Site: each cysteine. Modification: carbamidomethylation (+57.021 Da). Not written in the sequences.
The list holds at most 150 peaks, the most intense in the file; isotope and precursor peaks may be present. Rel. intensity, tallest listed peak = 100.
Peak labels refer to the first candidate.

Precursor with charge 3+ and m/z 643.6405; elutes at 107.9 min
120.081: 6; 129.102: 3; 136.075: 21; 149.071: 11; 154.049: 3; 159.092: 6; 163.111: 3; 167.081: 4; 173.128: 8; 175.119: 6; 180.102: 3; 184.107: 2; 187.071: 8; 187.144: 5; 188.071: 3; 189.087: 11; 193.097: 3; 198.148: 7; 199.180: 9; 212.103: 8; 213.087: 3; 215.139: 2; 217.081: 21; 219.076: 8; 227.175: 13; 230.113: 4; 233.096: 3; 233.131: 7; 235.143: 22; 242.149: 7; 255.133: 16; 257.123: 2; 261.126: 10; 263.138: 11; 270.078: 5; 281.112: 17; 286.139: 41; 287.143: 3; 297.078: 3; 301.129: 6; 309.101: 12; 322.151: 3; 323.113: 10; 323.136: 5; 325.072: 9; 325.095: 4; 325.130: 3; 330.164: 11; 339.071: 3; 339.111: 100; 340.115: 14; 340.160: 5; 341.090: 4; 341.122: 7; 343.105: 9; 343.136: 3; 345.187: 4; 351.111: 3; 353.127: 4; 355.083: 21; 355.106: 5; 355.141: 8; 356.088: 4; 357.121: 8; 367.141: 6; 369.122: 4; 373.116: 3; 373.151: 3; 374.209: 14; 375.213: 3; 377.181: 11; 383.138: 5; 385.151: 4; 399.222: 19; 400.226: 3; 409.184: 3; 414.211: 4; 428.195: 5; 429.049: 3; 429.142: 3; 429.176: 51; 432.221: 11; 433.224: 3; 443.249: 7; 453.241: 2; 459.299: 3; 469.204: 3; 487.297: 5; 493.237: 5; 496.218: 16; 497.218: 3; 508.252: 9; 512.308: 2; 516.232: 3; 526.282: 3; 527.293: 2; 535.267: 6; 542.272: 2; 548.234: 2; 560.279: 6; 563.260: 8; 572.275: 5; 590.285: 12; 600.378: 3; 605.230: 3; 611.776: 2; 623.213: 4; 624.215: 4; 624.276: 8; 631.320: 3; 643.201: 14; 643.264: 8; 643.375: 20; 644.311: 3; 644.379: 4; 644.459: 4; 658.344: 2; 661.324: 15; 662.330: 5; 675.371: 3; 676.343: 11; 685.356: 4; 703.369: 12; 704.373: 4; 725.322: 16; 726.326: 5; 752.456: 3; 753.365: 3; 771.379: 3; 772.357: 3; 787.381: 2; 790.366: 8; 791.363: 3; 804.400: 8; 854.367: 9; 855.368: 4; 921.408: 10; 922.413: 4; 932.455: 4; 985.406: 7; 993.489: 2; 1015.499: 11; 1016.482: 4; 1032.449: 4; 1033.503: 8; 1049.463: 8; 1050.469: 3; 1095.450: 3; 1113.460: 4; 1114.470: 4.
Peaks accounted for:
m/z 175.12: y1
m/z 322.15: y2
m/z 409.18: y3
m/z 496.22: y4
m/z 624.28: y5
m/z 725.32: y6
m/z 854.37: y7
m/z 985.41: y8
m/z 1113.46: y9
m/z 217.08: b2
m/z 330.16: b3
m/z 443.25: b4
m/z 590.29: b5
m/z 703.37: b6
m/z 345.19: y3-CH4SO
m/z 432.22: y4-CH4SO
m/z 560.28: y5-CH4SO
m/z 661.32: y6-CH4SO
m/z 790.37: y7-CH4SO
m/z 921.41: y8-CH4SO
m/z 1049.46: y9-CH4SO
m/z 1095.45: y9-H2O
m/z 548.23: y9-H2O^2
m/z 526.28: b5-CH4SO
m/z 572.28: b5-H2O
m/z 685.36: b6-H2O
m/z 752.46: b7-CH4SO
m/z 189.09: a2
m/z 675.37: a6
m/z 433.22: y4-CH4SO isotope
m/z 497.22: y4 isotope
m/z 662.33: y6-CH4SO isotope
m/z 704.37: b6 isotope
m/z 726.33: y6 isotope
m/z 791.36: y7-CH4SO isotope
m/z 855.37: y7 isotope
m/z 922.41: y8-CH4SO isotope
m/z 1050.47: y9-CH4SO isotope
m/z 1114.47: y9 isotope
Peptide call: SELLM(+15.99)IIQMETQSSM(+15.99)R
Assignment confidence: 0.99
Molecular formula: C78H137N21O29S3
Monoisotopic mass: 1927.9053 Da
Bonds covered: 14 of 15
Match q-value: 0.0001
Source protein: Importin-5 (IPO5, O00410)
Stretches of unproven order: S1-E2

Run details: Species sampled: Homo sapiens. Experimental condition: strain: hTERT ipn02.3 2lambda Schwann cell line; material: cultured Schwann cells; genotype: NF2 knockout; clone: NF2 knockout clone 3; medium: DMEM with 10% fetal bovine serum; extract: multiplexed kinase inhibitor bead (MIB) enrichment. Digestion was done with trypsin. Precursors were fragmented using HCD; instrument: Q Exactive HF.